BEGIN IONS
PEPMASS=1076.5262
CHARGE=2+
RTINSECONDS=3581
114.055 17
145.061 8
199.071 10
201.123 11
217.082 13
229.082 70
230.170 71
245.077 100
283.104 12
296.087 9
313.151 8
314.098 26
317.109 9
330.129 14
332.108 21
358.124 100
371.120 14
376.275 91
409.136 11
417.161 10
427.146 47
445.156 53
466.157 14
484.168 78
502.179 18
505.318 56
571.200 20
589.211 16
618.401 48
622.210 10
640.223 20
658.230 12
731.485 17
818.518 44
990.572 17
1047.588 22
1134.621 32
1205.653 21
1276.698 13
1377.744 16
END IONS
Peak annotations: 376.275 [y(1)], 505.318 [y(2)], 618.401 [y(3)], 731.485 [y(4)], 818.518 [y(5)], 990.572 [y(7)], 1047.588 [y(8)], 1134.621 [y(9)], 1205.653 [y(10)], 1276.698 [y(11)], 1377.744 [y(12)], 114.055 [b(1)], 229.082 [b(2)], 358.124 [b(3)], 445.156 [b(4)], 502.179 [b(5)], 589.211 [b(6)], 427.146 [b(4)-H2O], 484.168 [b(5)-H2O], 571.200 [b(6)-H2O], 658.230 [b(7)-H2O], 330.129 [a(3)], 417.161 [a(4)], 145.061 [internal SG], 199.071 [internal ES-H2O], 201.123 [internal VT], 217.082 [internal ES], 245.077 [internal DE], 314.098 [internal DES-H2O], 317.109 [internal SGGD], 332.108 [internal DES], 230.170 [tag ion]
Leading candidate: [+42.0106]-ADESGSSVTAASGGDSLLEK[+229.1629]
Conf.: 99%
PTMs: acetylation on the N-terminus and a TMT 6/10/11-plex tag on K20
Calculated monoisotopic mass: 2151.0382 Da
Error: -0.2 ppm
Share of listed intensity explained: 92%
Cleavages seen: 17 of 19
Species: Pisum sativum

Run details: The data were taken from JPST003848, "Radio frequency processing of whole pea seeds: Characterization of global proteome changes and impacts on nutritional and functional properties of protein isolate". The biological material was derived from Lathyrus oleraceus subsp. oleraceus. Experimental condition: material: seed protein isolate. Proteolytic enzyme: trypsin. Spectra were acquired by HCD fragmentation; the instrument was Q Exactive.